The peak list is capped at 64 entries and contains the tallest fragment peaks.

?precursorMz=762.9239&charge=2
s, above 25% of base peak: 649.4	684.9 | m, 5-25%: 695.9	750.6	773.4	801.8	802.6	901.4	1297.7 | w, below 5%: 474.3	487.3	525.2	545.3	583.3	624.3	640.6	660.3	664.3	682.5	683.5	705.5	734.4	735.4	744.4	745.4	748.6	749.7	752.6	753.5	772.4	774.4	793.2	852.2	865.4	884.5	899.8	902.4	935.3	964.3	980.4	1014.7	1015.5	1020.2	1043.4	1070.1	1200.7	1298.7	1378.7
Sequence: GVAPWLQLDADVLK 0.99
Precursor mass error: -1.0 ppm
Share of listed intensity explained: 71%
Backbone bonds with an ion: 9 of 13
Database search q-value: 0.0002
Observed mass: 1523.833 Da
Peak annotations: y4 at 474.3; y5 at 545.3; b6 at 624.3; y11++ at 649.4; y6 at 660.3; y12++ at 684.9; y7 at 773.4; y7 13C at 774.4; b8 at 865.4; y8 at 901.4; y8 13C at 902.4; y9 at 1014.7; y9 13C at 1015.5; y11 at 1297.7; y11 13C at 1298.7; b13 at 1378.7

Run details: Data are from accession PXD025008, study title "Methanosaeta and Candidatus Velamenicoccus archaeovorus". Experimental condition: run type: fraction series; organism: Methanosaeta and Candidatus Velamenicoccus archaeovorus (enrichment culture); material: cells; medium: methanogenic medium with limonene as carbon source; extract: 10 000 S pellet (10kS cells); fraction: gel slice 01. Peptides were generated by digestion with trypsin. Instrument: LTQ Orbitrap Velos, CID. Fragment tolerance: 0.5 m/z.